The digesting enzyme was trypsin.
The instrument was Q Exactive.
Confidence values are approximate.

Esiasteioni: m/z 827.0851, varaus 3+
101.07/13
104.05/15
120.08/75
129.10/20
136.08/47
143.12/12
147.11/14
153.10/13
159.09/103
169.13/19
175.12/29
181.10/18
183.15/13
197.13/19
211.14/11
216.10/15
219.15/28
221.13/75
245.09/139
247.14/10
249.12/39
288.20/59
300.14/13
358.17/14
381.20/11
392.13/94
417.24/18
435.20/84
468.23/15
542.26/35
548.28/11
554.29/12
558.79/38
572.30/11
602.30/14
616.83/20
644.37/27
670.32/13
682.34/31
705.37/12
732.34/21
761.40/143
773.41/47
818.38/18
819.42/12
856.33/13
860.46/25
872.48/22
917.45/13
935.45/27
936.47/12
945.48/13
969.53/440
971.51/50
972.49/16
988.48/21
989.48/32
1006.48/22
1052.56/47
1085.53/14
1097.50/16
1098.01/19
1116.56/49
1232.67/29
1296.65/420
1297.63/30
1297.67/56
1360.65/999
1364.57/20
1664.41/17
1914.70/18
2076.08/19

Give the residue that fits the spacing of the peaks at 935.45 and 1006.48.
The separation is 71.03, consistent with alanine (A) at residue mass 71.04.

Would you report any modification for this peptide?
Yes. Present: oxidation on M12 and oxidation on M13.

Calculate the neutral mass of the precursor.
2478.233 Da, where the mass equals 3 times (m/z − 1.00728).

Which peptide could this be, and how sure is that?
TFWLTTNAAIPM(ox)M(ox)PVENIEIR (prob. 99%)

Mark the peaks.
175.12 -> y1 | 288.20 -> y2 | 417.24 -> y3 | 644.37 -> y5 | 773.41 -> y6 | 872.48 -> y7 | 969.53 -> y8 | 1116.56 -> y9 | 558.79 -> y9++ | 1360.65 -> y11 | 249.12 -> b2 | 435.20 -> b3 | 548.28 -> b4 | 935.45 -> b8 | 1006.48 -> b9 | 1296.65 -> y11-CH4SO | 917.45 -> b8-H2O | 988.48 -> b9-H2O | 989.48 -> b9-NH3 | 221.13 -> a2 | 169.13 -> int PV-CO | 183.15 -> int IP-CO | 197.13 -> int PV | 211.14 -> int IP | 216.10 -> int TN | 245.09 -> int PM(ox) | 358.17 -> int TNAA | 392.13 -> int PM(ox)M(ox) | 682.34 -> int PVENIE | 104.05 -> imm(M) | 120.08 -> imm(F) | 159.09 -> imm(W)

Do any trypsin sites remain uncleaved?
No missed cleavages.

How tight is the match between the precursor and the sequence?
That is an error of +1.9 ppm, since the calculated m/z is 827.0835.